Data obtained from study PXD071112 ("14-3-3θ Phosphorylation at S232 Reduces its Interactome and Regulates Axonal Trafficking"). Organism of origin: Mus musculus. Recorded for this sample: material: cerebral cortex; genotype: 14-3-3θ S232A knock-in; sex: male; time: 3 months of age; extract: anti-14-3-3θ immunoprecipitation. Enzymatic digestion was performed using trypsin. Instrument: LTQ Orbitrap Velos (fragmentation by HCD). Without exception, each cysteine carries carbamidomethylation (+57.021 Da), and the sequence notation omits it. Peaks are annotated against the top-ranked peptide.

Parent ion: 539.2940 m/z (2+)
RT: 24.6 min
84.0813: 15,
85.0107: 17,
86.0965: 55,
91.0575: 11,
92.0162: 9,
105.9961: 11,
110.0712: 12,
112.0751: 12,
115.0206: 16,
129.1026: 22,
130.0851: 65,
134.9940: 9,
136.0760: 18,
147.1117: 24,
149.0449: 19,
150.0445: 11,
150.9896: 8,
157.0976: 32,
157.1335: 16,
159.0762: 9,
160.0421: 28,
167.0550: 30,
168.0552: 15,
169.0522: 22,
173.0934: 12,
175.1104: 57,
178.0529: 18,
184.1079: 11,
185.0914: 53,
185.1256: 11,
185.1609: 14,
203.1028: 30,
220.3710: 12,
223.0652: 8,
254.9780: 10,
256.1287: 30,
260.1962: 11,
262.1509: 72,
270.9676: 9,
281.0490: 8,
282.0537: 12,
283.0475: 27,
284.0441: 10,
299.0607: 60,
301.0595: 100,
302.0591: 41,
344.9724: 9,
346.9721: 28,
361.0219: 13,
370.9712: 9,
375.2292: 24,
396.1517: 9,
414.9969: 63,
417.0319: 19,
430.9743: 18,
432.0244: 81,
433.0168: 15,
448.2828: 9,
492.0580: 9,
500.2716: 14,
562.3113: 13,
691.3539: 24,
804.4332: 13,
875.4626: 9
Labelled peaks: 147.1117 -> y1, 260.1962 -> y2, 448.2828 -> y4, 562.3113 -> y5, 691.3539 -> y6, 804.4332 -> y7, 875.4626 -> y8, 203.1028 -> b2, 129.1026 -> y1-H2O, 130.0851 -> y1-NH3, 185.0914 -> b2-H2O, 256.1287 -> b3-H2O, 175.1104 -> a2, 84.0813 -> imm. K-NH3, 86.0965 -> imm. L/I
Likeliest peptide: TTALENTSIK
Posterior probability: 99%
Next best: none found
Precursor error: +1.9 ppm
Intensity explained: 29%
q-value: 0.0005
From protein: Microtubule-associated serine/threonine-protein kinase 3 (Mast3, Q3U214)
Position in protein: 1050-1059
Taxon: Mus musculus
Measured neutral mass: 1076.573 Da
Stretches of unproven order: T7-S8